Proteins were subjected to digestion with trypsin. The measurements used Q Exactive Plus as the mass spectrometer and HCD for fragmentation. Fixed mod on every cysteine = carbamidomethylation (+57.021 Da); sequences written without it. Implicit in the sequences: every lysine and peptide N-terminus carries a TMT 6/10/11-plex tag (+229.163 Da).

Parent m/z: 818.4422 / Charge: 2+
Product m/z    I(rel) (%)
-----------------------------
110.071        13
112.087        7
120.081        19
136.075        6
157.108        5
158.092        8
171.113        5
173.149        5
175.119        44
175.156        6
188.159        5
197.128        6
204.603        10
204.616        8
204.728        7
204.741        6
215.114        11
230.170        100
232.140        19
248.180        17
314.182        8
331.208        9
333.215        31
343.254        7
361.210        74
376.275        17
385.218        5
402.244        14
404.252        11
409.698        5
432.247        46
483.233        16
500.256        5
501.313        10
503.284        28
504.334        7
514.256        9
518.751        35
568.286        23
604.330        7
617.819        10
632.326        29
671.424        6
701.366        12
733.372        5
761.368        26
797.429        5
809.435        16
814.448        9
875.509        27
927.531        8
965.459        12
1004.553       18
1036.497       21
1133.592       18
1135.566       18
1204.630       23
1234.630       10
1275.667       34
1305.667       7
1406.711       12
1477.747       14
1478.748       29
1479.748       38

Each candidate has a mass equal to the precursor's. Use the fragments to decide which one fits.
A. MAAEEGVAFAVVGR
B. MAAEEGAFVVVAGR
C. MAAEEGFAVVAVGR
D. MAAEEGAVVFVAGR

It is C, MAAEEGFAVVAVGR. Totals of matched b and y ions: 16 for A, 17 for B, 21 for C and 14 for D.

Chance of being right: 0.99
Interpreted peaks:
112.087 immonium R-NH3
120.081 immonium F
157.108 y1-H2O
158.092 y1-NH3
171.113 AV internal
175.119 y1
215.114 y2-NH3
230.170 whole tag
232.140 y2
314.182 y3-NH3
331.208 y3
333.215 a1
361.210 b1
385.218 y4-NH3
402.244 y4
404.252 a2
432.247 b2
501.313 y5
503.284 b3
604.330 a4
632.326 b4
671.424 y7
733.372 a5
761.368 b5
809.435 precursor-H2O^2
875.509 y9
965.459 b7
1004.553 y10
1036.497 b8
1133.592 y11
1135.566 b9
1204.630 y12
1234.630 b10
1275.667 y13
1305.667 b11